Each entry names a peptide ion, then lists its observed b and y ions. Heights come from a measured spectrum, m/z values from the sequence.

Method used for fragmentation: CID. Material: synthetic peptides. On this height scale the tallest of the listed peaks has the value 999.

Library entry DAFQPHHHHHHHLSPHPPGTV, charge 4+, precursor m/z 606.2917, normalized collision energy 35
1) 691.306 <999> (b11(2+))
2) 470.261 <359> (y5)
3) 769.711 <359> (y20(3+))
4) 759.835 <179> (b12(2+))
5) 791.405 <154> (y8)
6) 521.277 <128> (y10(2+))
7) 573.598 <102> (b14(3+))
8) 697.009 <102> (y18(3+))
9) 704.373 <102> (y7)
10) 276.155 <77> (y3)
11) 530.599 <77> (y14(3+))
12) 589.807 <77> (y11(2+))
13) 621.972 <77> (y16(3+))
14) 622.776 <77> (b10(2+))
15) 976.949 <77> (b16(2+))
16) 334.140 <51> (b3)
17) 452.748 <51> (y9(2+))
18) 576.286 <51> (y15(3+))
19) 726.866 <51> (y13(2+))
20) 795.395 <51> (y14(2+))
21) 863.925 <51> (y15(2+))
22) 904.489 <51> (y9)
23) 980.981 <51> (y17(2+))
24) 187.071 <26> (b2)
25) 462.198 <26> (b4)
26) 816.377 <26> (b13(2+))
27) 859.893 <26> (b14(2+))

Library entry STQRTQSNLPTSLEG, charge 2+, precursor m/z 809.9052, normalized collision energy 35
1) 1016.512 <999> (b9)
2) 603.298 <739> (y6)
3) 772.389 <599> (b14(2+))
4) 707.868 <270> (b13(2+))
5) 716.383 <170> (y7)
6) 903.428 <150> (b8)
7) 702.353 <120> (b6)
8) 789.385 <80> (b7)
9) 1214.612 <80> (b11)
10) 651.326 <60> (b12(2+))
11) 917.457 <60> (y9)
12) 766.389 <50> (y14(2+))
13) 1301.644 <50> (b12)
14) 1302.665 <40> (y12)
15) 473.247 <30> (b4)
16) 574.294 <30> (b5)
17) 607.810 <30> (b11(2+))
18) 1146.564 <30> (y11)
19) 1414.729 <30> (b13)
20) 405.198 <20> (y4)
21) 830.425 <20> (y8)
22) 1045.516 <20> (y10)
23) 318.166 <10> (y3)
24) 1113.565 <10> (b10)

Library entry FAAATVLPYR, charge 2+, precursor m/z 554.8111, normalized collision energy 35
1) 435.235 <999> (y3)
2) 748.435 <988> (y6)
3) 647.388 <845> (y5)
4) 548.319 <834> (y4)
5) 890.509 <527> (y8)
6) 674.387 <461> (b7)
7) 290.150 <318> (b3)
8) 819.472 <318> (y7)
9) 462.235 <285> (b5)
10) 361.187 <274> (b4)
11) 219.113 <230> (b2)
12) 445.758 <132> (y8(2+))
13) 374.721 <99> (y6(2+))
14) 561.303 <99> (b6)
15) 175.119 <88> (y1)
16) 481.277 <44> (y9(2+))
17) 934.503 <44> (b9)
18) 324.197 <33> (y5(2+))
19) 410.240 <33> (y7(2+))
20) 961.547 <33> (y9)
21) 338.182 <22> (y2)
22) 771.440 <22> (b8)

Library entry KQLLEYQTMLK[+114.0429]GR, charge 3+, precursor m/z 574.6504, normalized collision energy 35
1) 587.362 <999> (y4)
2) 474.278 <789> (y3)
3) 819.451 <509> (y6)
4) 718.403 <420> (y5)
5) 612.372 <410> (b5)
6) 745.905 <300> (b11(2+))
7) 797.424 <270> (y12(2+))
8) 232.140 <260> (y2)
9) 502.774 <260> (b8(2+))
10) 555.790 <190> (y8(2+))
11) 775.435 <180> (b6)
12) 903.493 <170> (b7)
13) 1004.541 <170> (b8)
14) 410.229 <160> (y6(2+))
15) 359.705 <140> (y5(2+))
16) 483.329 <140> (b4)
17) 452.250 <100> (b7(2+))
18) 568.294 <90> (b9(2+))
19) 624.836 <90> (b10(2+))
20) 294.185 <80> (y4(2+))
21) 1135.582 <80> (b9)
22) 370.245 <60> (b3)
23) 620.311 <60> (y9(2+))
24) 733.395 <60> (y11(2+))
25) 388.221 <50> (b6(2+))
26) 676.853 <50> (y10(2+))
27) 774.416 <50> (b12(2+))
28) 1248.666 <30> (b10)
29) 237.643 <20> (y3(2+))
30) 242.168 <20> (b4(2+))
31) 947.509 <20> (y7)
32) 257.161 <10> (b2)
33) 1110.572 <10> (y8)

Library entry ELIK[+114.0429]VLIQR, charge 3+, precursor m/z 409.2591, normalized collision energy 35
1) 416.262 <999> (y3)
2) 529.346 <220> (y4)
3) 303.178 <210> (y2)
4) 265.176 <140> (y4(2+))
5) 492.322 <110> (y7(2+))
6) 435.780 <100> (y6(2+))
7) 208.634 <70> (y3(2+))
8) 314.711 <60> (y5(2+))
9) 175.119 <50> (y1)
10) 243.134 <30> (b2)
11) 628.414 <30> (y5)
12) 349.216 <20> (b5(2+))
13) 356.218 <20> (b3)
14) 462.300 <20> (b7(2+))
15) 697.424 <10> (b5)

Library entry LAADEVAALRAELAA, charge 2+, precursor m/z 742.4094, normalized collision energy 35
1) 697.886 <999> (b14(2+))
2) 662.367 <589> (b13(2+))
3) 605.825 <440> (b12(2+))
4) 1210.643 <320> (b12)
5) 630.357 <290> (y6)
6) 885.515 <280> (y9)
7) 854.462 <230> (b9)
8) 1010.563 <200> (b10)
9) 814.478 <160> (y8)
10) 685.867 <130> (y14(2+))
11) 541.304 <110> (b11(2+))
12) 1081.600 <110> (b11)
13) 599.304 <100> (b6)
14) 670.341 <100> (b7)
15) 650.349 <90> (y13(2+))
16) 500.235 <80> (b5)
17) 274.176 <50> (y3)
18) 474.256 <50> (y5)
19) 984.584 <50> (y10)
20) 1323.727 <50> (b13)
21) 443.261 <40> (y9(2+))
22) 505.785 <40> (b10(2+))
23) 557.317 <40> (y11(2+))
24) 371.193 <30> (b4)
25) 1299.690 <30> (y13)
26) 403.219 <20> (y4)
27) 1113.626 <20> (y11)
28) 492.795 <10> (y10(2+))
29) 1228.653 <10> (y12)

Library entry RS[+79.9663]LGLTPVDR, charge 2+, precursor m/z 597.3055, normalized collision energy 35
1) 486.267 <999> (y4)
2) 1019.492 <460> (b9)
3) 587.315 <450> (y5)
4) 870.504 <420> (y8)
5) 757.420 <370> (y7)
6) 324.107 <250> (b2)
7) 175.119 <240> (y1)
8) 607.296 <180> (b5)
9) 708.344 <170> (b6)
10) 700.399 <110> (y6)
11) 494.212 <100> (b4)
12) 510.250 <100> (b9(2+))
13) 904.465 <90> (b8)
14) 290.146 <70> (y2)
15) 1037.503 <50> (y9)
16) 437.191 <30> (b3)
17) 350.703 <10> (y6(2+))
18) 389.214 <10> (y3)

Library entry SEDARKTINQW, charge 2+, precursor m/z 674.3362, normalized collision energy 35
1) 508.785 <999> (y8(2+))
2) 566.299 <529> (y9(2+))
3) 572.291 <490> (b10(2+))
4) 901.474 <470> (b8)
5) 1015.517 <410> (b9)
6) 687.342 <230> (b6)
7) 559.247 <190> (b5)
8) 447.199 <140> (y3)
9) 1016.564 <130> (y8)
10) 333.156 <100> (y2)
11) 789.425 <100> (y6)
12) 788.390 <90> (b7)
13) 332.109 <80> (b3)
14) 217.082 <50> (b2)
15) 560.283 <50> (y4)
16) 473.267 <40> (y7(2+))
17) 945.526 <40> (y7)
18) 1131.591 <40> (y9)
19) 394.698 <30> (b7(2+))
20) 661.330 <30> (y5)
21) 1143.575 <30> (b10)
22) 205.097 <20> (y1)
23) 280.127 <20> (b5(2+))
24) 403.146 <20> (b4)
25) 451.241 <20> (b8(2+))
26) 630.820 <20> (y10(2+))

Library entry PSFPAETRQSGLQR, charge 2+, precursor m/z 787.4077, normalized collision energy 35
1) 473.283 <999> (y4)
2) 688.374 <549> (y6)
3) 1399.696 <529> (b13)
4) 945.522 <519> (y8)
5) 695.365 <440> (y12(2+))
6) 621.831 <400> (y11(2+))
7) 730.341 <360> (b7)
8) 886.442 <310> (b8)
9) 738.881 <270> (y13(2+))
10) 560.315 <250> (y5)
11) 629.293 <190> (b6)
12) 1014.500 <160> (b9)
13) 1271.638 <140> (b12)
14) 1242.655 <110> (y11)
15) 700.352 <100> (b13(2+))
16) 537.786 <90> (y9(2+))
17) 332.160 <80> (b3)
18) 844.475 <80> (y7)
19) 1101.532 <80> (b10)
20) 303.178 <60> (y2)
21) 1158.554 <60> (b11)
22) 416.262 <50> (y3)
23) 500.250 <50> (b5)
24) 429.213 <40> (b4)
25) 551.270 <40> (b10(2+))
26) 422.741 <30> (y7(2+))
27) 1074.565 <30> (y9)
28) 443.725 <20> (b8(2+))
29) 507.754 <20> (b9(2+))
30) 573.305 <20> (y10(2+))
31) 579.781 <20> (b11(2+))
32) 636.323 <20> (b12(2+))
33) 1145.602 <20> (y10)